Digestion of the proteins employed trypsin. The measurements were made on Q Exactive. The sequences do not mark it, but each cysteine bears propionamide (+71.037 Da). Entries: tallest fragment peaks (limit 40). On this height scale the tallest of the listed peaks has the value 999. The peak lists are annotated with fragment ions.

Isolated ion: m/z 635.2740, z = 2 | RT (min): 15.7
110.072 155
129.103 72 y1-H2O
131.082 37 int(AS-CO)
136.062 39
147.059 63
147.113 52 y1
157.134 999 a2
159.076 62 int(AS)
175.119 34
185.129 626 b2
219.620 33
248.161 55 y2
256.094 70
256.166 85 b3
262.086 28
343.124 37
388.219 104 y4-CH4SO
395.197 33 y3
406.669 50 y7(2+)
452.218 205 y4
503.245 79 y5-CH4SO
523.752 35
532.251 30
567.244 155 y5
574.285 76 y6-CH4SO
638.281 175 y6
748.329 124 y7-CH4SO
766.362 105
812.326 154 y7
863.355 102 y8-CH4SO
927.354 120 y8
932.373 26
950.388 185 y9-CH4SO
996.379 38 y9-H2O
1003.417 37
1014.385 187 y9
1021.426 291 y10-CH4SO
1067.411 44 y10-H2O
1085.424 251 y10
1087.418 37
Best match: AIASDCADGM[Oxidation]TK - very likely, 90%
Elemental formula: C49H84N14O21S2
Monoisotopic mass: 1268.5377 Da
Mass error: -3.3 ppm
Backbone bonds with an ion: 10 of 11
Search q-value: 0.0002
Order not shown by the fragments: A1-I2